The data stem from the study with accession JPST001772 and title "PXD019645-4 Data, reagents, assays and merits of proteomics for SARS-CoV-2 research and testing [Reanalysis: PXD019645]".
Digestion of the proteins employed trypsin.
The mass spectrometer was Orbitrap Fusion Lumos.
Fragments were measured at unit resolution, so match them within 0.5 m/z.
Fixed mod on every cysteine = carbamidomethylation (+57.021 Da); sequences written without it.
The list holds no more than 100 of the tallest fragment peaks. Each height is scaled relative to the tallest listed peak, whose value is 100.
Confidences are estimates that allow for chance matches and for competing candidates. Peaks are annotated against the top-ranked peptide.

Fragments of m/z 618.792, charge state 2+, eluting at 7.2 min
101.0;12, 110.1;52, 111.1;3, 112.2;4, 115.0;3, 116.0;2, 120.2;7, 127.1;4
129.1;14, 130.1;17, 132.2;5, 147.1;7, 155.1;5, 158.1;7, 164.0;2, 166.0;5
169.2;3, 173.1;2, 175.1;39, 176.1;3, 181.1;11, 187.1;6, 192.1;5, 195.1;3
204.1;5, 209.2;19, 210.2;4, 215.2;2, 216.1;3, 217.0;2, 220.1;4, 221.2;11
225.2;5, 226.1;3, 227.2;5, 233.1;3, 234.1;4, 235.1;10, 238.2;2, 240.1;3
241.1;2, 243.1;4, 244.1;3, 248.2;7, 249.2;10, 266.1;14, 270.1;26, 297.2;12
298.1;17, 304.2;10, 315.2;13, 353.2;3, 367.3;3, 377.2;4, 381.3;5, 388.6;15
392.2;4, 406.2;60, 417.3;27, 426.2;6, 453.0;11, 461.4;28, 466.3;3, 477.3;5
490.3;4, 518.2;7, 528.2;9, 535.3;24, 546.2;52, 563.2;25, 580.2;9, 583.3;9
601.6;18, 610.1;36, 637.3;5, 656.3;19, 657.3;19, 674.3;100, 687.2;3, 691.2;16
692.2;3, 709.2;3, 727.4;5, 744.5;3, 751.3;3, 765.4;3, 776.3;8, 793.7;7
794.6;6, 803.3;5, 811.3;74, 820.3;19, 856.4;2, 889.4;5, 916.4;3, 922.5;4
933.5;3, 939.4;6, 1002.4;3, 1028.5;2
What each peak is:
- y1, 175.1
- y2, 304.2
- y3, 417.3
- y4, 546.2
- y5, 674.3
- y6, 811.3
- y6^2, 406.2
- y7, 939.4
- b1, 112.2
- b2, 298.1
- b3, 426.2
- b4, 563.2
- b5, 691.2
- b6, 820.3
- b7, 933.5
- y1-17, 158.1
- y4-18, 528.2
- y5-18, 656.3
- y7-17, 922.5
- b6-17, 803.3
- b7-17, 916.4
- a2, 270.1
- parent-18^2, 610.1
- H immonium, 110.1
- b5 iso1, 692.2
ID: (pyro)-QWQHQELER (almost certain, 99%)
Modifications: cyclisation to pyroglutamate on the N-terminus
Calculated mass: 1235.5683 Da
Share of listed intensity explained: 55%
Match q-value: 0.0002
Precursor neutral mass: 1235.569 Da
Order not fixed by the main ion series: none